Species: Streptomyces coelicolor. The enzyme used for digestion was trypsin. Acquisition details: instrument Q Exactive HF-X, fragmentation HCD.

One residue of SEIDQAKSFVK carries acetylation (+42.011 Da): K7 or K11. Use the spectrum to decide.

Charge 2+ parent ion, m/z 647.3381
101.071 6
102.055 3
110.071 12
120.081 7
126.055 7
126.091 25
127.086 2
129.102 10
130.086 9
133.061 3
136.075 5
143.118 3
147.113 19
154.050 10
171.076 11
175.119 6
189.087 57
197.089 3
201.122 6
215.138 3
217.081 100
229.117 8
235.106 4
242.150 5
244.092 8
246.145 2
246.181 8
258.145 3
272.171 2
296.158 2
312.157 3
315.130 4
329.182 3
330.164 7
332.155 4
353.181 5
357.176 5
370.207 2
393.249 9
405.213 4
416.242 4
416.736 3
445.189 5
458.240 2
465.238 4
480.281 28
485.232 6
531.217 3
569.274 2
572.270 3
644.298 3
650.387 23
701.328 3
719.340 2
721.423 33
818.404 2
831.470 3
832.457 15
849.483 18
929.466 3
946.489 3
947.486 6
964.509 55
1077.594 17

The answer is K7, corresponding to SEIDQAK[+42.0106]SFVK. y(1) at 147.113, y(3) at 393.249 and y(4) at 480.281: consistent with K7, not with K11.

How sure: almost certain, 99%
Annotation: {"immonium Q": 101.071, "immonium E": 102.055, "immonium F": 120.081, "immonium K(ac)-NH3": 126.091, "y(1)-H2O": 129.102, "y(1)-NH3": 130.086, "immonium K(ac)": 143.118, "y(1)": 147.113, "a(2)": 189.087, "int. ID-CO": 201.122, "b(2)": 217.081, "int. ID": 229.117, "int. SF": 235.106, "int. AK[+42.0106]": 242.150, "int. DQ": 244.092, "y(2)": 246.181, "int. K[+42.0106]S": 258.145, "b(3)-H2O": 312.157, "int. DQA": 315.130, "int. AK[+42.0106]S": 329.182, "b(3)": 330.164, "int. IDQ": 357.176, "int. QAK[+42.0106]": 370.207, "y(3)": 393.249, "int. K[+42.0106]SF": 405.213, "y(7)-H2O^2": 416.242, "b(4)": 445.189, "y(4)": 480.281, "int. DQAK[+42.0106]": 485.232, "y(5)": 650.387, "y(6)": 721.423, "y(7)-H2O": 831.470, "y(7)-NH3": 832.457, "y(7)": 849.483, "y(8)-H2O": 946.489, "y(8)-NH3": 947.486, "y(8)": 964.509, "y(9)": 1077.594}